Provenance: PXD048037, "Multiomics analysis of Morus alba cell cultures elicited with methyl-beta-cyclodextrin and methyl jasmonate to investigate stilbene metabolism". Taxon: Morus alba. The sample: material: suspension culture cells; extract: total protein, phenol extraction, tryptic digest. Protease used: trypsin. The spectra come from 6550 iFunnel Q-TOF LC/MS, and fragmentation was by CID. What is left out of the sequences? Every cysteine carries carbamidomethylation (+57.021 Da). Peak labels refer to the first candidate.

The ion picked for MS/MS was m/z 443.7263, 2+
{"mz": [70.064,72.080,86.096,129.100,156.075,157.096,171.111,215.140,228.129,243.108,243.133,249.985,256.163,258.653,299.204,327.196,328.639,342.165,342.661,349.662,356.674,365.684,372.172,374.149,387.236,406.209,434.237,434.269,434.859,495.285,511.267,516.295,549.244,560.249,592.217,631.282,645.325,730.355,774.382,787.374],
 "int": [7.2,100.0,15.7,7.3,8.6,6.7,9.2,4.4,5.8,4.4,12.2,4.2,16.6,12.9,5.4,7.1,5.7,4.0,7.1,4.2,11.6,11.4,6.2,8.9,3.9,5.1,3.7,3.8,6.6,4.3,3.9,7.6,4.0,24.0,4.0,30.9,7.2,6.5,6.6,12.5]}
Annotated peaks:
72.080  imm V
129.100  a2
156.075  y1
157.096  b2
171.111  internal VA
243.108  y2
256.163  b3
356.674  y7-H2O²⁺
365.684  y7²⁺
374.149  y3
495.285  b6-H2O
560.249  y5
631.282  y6
730.355  y7
787.374  y8
Best hit: VGVASVMSH - 0.99
Modified residues: none
Chemical formula: C37H63N11O12S
Error: +0.2 ppm
Backbone bonds with an ion: 7 of 8
Specificity: one end was not made by the enzyme
Order not fixed by the main ion series: S5-V6